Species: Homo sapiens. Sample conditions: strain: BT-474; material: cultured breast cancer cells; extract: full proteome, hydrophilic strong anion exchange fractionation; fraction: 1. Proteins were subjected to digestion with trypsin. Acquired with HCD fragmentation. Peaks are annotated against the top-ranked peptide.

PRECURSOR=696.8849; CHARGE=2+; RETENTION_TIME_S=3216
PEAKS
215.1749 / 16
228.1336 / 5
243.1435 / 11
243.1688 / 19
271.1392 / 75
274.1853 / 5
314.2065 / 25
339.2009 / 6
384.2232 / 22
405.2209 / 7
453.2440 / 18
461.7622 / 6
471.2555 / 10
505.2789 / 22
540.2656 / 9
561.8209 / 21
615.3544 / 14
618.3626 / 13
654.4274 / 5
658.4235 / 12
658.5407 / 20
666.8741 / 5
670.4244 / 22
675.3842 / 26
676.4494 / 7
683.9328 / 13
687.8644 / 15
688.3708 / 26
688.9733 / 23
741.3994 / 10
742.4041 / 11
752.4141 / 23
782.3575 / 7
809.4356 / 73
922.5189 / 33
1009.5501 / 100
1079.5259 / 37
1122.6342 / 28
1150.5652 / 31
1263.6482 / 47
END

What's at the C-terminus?
That is arginine (R).

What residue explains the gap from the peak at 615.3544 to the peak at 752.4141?
The gap comes to 137.0597. The residue that fits is histidine (H), residue mass 137.0589.

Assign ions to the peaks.
ion	m/z
int NI	228.1336
a2	243.1435
b2	271.1392
y2	274.1853
int LLS	314.2065
b3	384.2232
y7++	405.2209
b4-H2O	453.2440
y8++	461.7622
b4	471.2555
y9++	505.2789
y10++	561.8209
y5	615.3544
y11++	618.3626
precursor-NH3++	688.3708
y6	752.4141
y7	809.4356
y8	922.5189
y9	1009.5501
y10	1122.6342

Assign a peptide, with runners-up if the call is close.
[Carbamyl]-NLLSLGHNNIVR
Confidence in the match: 99%

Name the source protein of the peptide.
Cleavage stimulation factor subunit 1 (CSTF1, Q05048), residues 390 to 401.

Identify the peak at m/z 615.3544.
You are looking at y5 at m/z 615.3544, which corresponds to the last 5 residues (NNIVR), charge 1+.

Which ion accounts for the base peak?
Ion: y9. m/z: 1009.5501. Corresponds to the last 9 residues (SLGHNNIVR), charge 1+.